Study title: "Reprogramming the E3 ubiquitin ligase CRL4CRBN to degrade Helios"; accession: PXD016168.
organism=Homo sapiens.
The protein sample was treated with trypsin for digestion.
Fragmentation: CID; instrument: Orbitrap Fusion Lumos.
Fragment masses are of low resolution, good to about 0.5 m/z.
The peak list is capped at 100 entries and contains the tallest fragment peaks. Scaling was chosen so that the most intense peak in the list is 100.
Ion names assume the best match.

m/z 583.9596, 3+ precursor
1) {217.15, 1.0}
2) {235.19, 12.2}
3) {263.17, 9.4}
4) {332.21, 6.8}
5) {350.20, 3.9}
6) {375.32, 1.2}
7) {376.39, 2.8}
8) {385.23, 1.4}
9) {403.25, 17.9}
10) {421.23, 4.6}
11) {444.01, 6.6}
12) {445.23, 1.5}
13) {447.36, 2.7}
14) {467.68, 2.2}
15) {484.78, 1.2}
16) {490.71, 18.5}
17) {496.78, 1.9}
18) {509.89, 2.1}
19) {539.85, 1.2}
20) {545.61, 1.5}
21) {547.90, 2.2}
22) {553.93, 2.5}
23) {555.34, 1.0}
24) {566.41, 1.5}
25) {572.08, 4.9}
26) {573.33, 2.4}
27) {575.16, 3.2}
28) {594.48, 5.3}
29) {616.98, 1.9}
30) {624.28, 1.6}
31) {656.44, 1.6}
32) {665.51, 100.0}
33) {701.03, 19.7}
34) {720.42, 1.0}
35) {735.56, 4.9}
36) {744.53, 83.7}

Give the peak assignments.
665.51 → y9²⁺
744.53 → y11²⁺
701.03 → y10²⁺
490.71 → y11-H2O³⁺
403.25 → b4-H2O
235.19 → a2
263.17 → b2
332.21 → b3-H2O
735.56 → y11-H2O²⁺
421.23 → b4
350.20 → b3
376.39 → y1
509.89 → y6²⁺

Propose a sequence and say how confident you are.
* DFSAPTLEDHFNK[TMT6plex] (confidence 0.99)

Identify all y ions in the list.
y1, y6, y9, y10 and y11.

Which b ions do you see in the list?
b2, b3 and b4.

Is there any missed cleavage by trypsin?
Zero.